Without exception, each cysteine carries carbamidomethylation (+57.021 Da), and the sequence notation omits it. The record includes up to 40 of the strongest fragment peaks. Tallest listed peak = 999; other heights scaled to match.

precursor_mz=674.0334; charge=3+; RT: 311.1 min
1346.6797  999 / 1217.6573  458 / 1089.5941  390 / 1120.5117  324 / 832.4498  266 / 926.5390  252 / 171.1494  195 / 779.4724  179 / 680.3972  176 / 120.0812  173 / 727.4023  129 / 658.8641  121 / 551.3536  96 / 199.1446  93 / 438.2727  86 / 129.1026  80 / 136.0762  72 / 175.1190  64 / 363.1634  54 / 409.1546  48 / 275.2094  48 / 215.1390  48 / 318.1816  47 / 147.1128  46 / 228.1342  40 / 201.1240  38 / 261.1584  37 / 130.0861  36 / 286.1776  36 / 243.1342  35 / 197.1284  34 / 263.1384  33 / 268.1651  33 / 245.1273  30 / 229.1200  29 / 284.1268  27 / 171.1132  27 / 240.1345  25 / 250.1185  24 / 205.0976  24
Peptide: VVSAFGLEQYFVELYKK 99%
Calculated mass: 2019.0717 Da
Mass error: +3.3 ppm
Backbone bonds with an ion: 13 of 16
Protein's organism: Toxoplasma gondii
Measured neutral mass: 2019.078 Da
Order not fixed by the main ion series: F5-L7
Explained peaks:
147.1128  y1 +K
275.2094  y2 +K
438.2727  y3 +Y
551.3536  y4 +L
680.3972  y5 +E
779.4724  y6 +V
926.5390  y7 +F
1089.5941  y8 +Y
1217.6573  y9 +Q
1346.6797  y10 +E
832.4498  y13++ +FGL
199.1446  b2 +VV
286.1776  b3 +S
129.1026  y1-H2O
130.0861  y1-NH3
268.1651  b3-H2O
171.1494  a2
171.1132  internal GL
201.1240  internal VE-CO
205.0976  internal FG
215.1390  internal LE-CO
229.1200  internal VE
243.1342  internal LE
318.1816  internal FGL
120.0812  imm(F)
136.0762  imm(Y)

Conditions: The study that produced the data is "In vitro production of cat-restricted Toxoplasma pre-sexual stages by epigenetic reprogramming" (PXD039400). Organisms in this study: Homo sapiens and Toxoplasma gondii RH. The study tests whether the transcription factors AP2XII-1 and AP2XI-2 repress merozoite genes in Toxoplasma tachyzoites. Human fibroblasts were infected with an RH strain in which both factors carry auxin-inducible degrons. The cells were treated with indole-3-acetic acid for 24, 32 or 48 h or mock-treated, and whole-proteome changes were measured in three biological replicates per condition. Sample details: strain: RH AP2XII-1 mAID / AP2XI-2 mAID; material: infected human foreskin fibroblast cells; genotype: AP2XII-1 and AP2XI-2 conditional double knockdown (auxin-inducible degron); treatment: indole-3-acetic acid (AP2 depletion); time: 48 h; medium: DMEM with 10% fetal bovine serum. The peptides come from proteins digested with trypsin. Source instrument: Q Exactive HF.